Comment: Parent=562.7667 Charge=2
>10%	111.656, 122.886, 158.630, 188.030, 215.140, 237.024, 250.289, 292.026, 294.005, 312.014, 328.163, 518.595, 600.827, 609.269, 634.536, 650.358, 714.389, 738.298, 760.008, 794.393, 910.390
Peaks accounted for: 609.27 -> y6 | 738.30 -> y7 | 910.39 -> y9 | 215.14 -> b2
Suggested sequence: LTTAESC(cam)TGGK
Match confidence: strong
Modified residues: carbamidomethylation on C7
Chemical formula: C44H77N13O19S
Calculated monoisotopic mass: 1123.5179 Da
Intensity explained: 27%
Backbone bonds with an ion: 3 of 10
Neutral mass: 1123.519 Da
Stretches of unproven order: L1-T2, T3-A4, S6-K11

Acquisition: The sample derives from Escherichia coli. Sample details: strain: chi1488 (minicell-producing); material: minicells (cell poles); extract: anti-GFP pull-down of MS2-GFP-bound RNA, on-bead tryptic digest. Peptides were produced with trypsin as the protease. Acquisition was done on Q Exactive Plus. These are deconvoluted peaks, so an ion of higher charge, the precursor included, can appear at its 1+ m/z.